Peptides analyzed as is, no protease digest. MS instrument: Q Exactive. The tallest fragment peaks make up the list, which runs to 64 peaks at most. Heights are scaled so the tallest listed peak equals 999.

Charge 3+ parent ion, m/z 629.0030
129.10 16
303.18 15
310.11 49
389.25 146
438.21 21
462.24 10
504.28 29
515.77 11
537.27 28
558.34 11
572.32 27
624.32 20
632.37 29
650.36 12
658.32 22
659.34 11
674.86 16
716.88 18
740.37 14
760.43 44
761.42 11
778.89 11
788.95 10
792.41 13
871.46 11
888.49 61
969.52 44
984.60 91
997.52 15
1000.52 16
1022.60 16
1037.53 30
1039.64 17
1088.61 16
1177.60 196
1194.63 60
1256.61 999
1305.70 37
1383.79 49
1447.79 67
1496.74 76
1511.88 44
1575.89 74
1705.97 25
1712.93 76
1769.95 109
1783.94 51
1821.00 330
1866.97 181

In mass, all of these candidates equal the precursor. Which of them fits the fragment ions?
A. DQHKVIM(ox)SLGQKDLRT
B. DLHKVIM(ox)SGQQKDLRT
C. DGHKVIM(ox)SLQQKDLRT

The peptide is DGHKVIM(ox)SLQQKDLRT (C).

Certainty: 99%
Identified fragments: y3 (389.25) | y15 (1769.95) | b13 (1496.74) | y14 (1712.93) | y13 (1575.89) | y12 (1447.79) | y7 (888.49) | b3 (310.11) | y12-CH4SO (1383.79) | a9 (969.52) | y13-CH4SO (1511.88) | y6 (760.43) | y5 (632.37) | y4 (504.28) | b5 (537.27) | y15-CH4SO (1705.97) | b4 (438.21) | y9 (1088.61) | y11++ (674.86) | b9 (997.52) | b13-NH3++ (740.37) | b6 (650.36) | y7-NH3 (871.46)